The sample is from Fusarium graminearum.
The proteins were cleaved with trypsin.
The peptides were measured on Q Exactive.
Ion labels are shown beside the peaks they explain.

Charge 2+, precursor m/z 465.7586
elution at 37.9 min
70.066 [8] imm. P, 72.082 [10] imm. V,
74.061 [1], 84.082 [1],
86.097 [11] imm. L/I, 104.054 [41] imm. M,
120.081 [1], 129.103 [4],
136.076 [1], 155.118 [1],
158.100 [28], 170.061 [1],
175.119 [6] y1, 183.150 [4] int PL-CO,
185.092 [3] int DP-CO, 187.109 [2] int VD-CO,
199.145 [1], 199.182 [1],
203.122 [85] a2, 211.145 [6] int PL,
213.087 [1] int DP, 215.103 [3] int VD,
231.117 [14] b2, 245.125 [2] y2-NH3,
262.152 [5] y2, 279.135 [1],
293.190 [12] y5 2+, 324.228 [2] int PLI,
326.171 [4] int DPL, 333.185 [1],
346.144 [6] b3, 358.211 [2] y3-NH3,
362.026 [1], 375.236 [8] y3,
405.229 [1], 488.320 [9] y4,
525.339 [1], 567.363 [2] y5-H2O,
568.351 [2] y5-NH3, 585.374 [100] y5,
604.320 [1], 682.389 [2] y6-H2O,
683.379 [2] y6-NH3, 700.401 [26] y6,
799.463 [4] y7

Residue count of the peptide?
8 residues.

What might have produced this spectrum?
MVDPLISR
How sure: very strong, 99%
Not ruled out: none

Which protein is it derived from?
Iron-sulfur cluster biogenesis chaperone, mitochondrial (FUG_LOCUS356128, A0A2H3G1T1, Gibberella zeae), residues 347 to 354.

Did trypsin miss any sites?
No, none.